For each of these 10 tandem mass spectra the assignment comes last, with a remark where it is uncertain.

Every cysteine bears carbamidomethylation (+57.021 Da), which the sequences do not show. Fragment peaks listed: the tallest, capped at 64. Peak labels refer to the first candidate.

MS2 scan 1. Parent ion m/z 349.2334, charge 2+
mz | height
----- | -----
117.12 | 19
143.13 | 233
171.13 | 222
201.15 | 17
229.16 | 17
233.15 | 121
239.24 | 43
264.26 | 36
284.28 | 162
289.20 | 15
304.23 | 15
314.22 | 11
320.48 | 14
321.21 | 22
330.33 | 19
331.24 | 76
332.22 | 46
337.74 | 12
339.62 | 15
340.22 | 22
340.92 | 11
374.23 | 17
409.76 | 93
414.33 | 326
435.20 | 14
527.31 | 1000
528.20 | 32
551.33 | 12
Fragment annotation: -
What it could be: unidentified

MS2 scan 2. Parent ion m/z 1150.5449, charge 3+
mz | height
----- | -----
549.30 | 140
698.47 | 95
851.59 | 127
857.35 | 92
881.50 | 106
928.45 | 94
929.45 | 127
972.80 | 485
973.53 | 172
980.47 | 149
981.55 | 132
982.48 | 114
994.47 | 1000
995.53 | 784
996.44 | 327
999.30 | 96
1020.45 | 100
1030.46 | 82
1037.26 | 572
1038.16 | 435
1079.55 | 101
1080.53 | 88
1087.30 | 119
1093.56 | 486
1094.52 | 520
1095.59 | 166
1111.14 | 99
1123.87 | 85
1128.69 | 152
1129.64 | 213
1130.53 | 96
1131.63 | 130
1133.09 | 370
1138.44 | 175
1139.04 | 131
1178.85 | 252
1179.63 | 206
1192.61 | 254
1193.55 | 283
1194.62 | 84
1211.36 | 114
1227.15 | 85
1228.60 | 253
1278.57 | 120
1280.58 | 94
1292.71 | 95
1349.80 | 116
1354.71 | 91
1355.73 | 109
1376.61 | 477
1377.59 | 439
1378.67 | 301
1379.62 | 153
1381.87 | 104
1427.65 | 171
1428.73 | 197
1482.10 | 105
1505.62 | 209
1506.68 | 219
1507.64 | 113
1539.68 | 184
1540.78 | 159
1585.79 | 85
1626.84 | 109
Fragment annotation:
ion	m/z
b7	857.35
b8	928.45
y18(2+)	972.80
y8	994.47
y8 isotope	995.53
b9	999.30
y19(2+)	1037.26
b20(2+)	1079.55
y9	1093.56
b22(2+)	1178.85
y10	1192.61
b12	1376.61
b12 isotope	1377.59
y27(2+)	1482.10
b13	1505.62
y28(2+)	1539.68
What it could be:
* ELQDPNCAAFMVEPIQGEAGVVVPQEGYLCK picked at isotope +1	probable
Intensity explained: 42%

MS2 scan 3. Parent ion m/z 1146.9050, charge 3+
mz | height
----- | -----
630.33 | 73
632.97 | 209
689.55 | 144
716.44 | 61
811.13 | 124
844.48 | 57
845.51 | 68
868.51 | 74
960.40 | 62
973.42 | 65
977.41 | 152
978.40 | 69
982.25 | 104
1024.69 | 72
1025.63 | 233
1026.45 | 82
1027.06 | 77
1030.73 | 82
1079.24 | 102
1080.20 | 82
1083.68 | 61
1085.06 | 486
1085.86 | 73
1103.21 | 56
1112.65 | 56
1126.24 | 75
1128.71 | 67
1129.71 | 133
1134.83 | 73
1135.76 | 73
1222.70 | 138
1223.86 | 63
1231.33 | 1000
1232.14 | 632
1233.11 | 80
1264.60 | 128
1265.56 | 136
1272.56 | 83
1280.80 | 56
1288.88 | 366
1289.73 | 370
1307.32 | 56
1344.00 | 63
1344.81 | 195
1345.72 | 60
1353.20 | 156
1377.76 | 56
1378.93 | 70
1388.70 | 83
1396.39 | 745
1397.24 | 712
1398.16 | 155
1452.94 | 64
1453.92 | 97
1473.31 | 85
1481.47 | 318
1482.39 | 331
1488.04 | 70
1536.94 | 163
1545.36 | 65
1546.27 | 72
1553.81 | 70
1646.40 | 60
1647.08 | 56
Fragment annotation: -
What it could be: no reliable match

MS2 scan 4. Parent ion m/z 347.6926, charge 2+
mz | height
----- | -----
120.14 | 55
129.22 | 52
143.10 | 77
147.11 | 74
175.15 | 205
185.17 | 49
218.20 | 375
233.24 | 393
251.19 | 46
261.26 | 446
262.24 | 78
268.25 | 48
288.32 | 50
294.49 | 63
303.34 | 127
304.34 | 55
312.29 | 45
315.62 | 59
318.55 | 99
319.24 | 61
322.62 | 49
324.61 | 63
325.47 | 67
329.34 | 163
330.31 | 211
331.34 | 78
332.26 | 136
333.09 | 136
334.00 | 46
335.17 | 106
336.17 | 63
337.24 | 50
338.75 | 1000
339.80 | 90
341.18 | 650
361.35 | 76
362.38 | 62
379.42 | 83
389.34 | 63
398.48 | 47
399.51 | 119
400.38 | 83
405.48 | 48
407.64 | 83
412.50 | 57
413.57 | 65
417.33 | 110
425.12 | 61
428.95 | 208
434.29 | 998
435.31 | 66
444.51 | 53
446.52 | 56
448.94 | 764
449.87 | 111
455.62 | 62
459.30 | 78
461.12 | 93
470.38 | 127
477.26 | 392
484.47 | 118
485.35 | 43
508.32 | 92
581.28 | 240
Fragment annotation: -
What it could be: unidentified

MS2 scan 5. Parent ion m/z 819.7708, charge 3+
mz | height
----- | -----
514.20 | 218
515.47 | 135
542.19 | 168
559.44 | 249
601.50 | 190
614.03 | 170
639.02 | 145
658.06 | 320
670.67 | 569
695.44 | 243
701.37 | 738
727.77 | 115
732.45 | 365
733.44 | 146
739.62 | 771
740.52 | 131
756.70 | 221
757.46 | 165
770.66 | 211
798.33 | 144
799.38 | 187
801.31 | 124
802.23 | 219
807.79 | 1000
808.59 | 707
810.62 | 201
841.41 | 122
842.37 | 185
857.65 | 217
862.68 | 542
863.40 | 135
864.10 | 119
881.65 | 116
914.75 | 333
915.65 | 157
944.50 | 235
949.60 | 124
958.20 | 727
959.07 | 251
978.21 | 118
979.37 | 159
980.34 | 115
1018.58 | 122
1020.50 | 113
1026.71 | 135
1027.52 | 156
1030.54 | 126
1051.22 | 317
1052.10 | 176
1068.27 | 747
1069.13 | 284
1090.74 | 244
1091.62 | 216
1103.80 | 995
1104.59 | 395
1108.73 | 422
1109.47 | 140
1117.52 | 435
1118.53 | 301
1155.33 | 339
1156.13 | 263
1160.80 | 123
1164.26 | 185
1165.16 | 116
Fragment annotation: -
What it could be: unidentified

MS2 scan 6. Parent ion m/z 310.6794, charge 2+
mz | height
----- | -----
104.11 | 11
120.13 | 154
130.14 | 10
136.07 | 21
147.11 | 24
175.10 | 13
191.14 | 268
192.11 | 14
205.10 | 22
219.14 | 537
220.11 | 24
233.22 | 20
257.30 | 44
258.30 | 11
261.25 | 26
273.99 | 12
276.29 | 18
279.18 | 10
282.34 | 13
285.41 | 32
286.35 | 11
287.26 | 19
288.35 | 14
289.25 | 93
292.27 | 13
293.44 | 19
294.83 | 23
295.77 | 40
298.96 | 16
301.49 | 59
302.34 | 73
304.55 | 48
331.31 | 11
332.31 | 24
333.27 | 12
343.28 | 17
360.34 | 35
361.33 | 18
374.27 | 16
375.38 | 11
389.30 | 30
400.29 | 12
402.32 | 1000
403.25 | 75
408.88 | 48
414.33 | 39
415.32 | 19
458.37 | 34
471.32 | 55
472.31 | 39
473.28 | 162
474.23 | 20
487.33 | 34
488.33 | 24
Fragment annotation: -
What it could be: no peptide assigned

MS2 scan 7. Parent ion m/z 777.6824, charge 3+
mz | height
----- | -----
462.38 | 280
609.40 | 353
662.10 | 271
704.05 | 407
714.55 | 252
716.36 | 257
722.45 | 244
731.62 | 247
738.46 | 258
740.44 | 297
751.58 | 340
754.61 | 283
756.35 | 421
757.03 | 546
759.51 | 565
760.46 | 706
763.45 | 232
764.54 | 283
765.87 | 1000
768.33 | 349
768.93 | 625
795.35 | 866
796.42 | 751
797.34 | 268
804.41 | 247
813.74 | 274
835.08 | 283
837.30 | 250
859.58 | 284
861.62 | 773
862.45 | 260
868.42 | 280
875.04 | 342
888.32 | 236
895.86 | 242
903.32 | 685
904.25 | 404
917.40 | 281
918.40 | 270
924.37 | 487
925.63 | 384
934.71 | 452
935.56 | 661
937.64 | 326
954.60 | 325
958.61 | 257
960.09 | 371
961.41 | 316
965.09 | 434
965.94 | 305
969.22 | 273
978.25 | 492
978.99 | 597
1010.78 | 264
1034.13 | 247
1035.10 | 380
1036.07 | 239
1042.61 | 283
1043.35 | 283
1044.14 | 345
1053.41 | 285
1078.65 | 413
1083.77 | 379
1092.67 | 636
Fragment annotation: -
What it could be: unidentified

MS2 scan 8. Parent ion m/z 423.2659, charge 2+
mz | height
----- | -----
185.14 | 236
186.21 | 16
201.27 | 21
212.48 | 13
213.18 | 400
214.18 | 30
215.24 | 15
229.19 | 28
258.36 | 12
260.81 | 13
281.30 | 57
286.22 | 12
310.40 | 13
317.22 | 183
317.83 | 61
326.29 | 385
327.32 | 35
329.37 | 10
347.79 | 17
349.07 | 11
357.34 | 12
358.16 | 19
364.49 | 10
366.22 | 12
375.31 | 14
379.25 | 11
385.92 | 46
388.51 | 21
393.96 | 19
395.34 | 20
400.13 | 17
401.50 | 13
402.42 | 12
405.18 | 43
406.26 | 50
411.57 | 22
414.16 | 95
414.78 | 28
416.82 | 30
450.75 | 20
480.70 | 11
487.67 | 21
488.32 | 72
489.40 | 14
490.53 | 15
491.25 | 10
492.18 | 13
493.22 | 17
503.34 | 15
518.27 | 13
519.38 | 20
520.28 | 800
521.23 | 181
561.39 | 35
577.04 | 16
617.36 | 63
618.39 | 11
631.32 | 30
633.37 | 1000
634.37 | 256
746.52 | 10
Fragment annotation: -
What it could be: unidentified

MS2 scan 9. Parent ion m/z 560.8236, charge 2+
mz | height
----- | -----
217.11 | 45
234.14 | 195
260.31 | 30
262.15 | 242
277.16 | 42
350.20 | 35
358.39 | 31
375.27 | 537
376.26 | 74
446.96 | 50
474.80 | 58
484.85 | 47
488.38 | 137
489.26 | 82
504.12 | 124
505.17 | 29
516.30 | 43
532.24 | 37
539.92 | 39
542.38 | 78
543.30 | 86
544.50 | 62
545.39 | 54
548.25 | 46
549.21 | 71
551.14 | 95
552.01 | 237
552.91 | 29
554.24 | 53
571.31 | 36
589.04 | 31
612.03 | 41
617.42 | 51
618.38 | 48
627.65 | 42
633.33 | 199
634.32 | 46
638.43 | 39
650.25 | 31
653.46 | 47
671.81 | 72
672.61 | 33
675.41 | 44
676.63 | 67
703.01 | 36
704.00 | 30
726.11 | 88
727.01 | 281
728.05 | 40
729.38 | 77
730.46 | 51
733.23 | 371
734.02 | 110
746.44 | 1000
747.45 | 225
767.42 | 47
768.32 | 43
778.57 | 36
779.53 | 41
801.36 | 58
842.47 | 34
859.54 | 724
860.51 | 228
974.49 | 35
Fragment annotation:
ion	m/z
a2	234.14
y2	260.31
b2	262.15
b3	375.27
b3 isotope	376.26
b4	488.38
y8(2+)	504.12
precursor-H2O(2+)	552.01
b5	617.42
y5	633.33
y5 isotope	634.32
y6-NH3	729.38
y6	746.44
y6 isotope	747.45
y7-NH3	842.47
y7	859.54
y7 isotope	860.51
b8	974.49
What it could be:
* NFIIEPFIK	probable
Intensity explained: 59%

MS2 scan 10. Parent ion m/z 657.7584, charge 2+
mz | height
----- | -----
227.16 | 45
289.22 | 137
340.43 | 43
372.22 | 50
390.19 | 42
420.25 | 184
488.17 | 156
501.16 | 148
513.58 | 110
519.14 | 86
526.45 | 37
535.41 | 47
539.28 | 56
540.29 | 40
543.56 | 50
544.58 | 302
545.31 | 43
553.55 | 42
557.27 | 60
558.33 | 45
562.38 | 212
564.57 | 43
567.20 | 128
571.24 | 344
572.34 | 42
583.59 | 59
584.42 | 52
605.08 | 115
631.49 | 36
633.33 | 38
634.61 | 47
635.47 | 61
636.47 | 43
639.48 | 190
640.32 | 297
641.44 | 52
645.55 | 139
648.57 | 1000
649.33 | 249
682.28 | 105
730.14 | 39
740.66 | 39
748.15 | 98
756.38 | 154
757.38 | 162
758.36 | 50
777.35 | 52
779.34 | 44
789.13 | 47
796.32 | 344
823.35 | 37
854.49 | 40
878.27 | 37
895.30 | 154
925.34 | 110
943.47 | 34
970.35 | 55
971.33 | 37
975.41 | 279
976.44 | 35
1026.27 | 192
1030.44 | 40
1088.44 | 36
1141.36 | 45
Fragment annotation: -
What it could be: no reliable match

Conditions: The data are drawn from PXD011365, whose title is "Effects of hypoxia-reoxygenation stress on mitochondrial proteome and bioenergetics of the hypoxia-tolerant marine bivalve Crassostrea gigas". Origin (species): Magallana gigas. Proteolytic enzyme: trypsin. Fragments were measured at unit resolution, so match them within 0.5 m/z.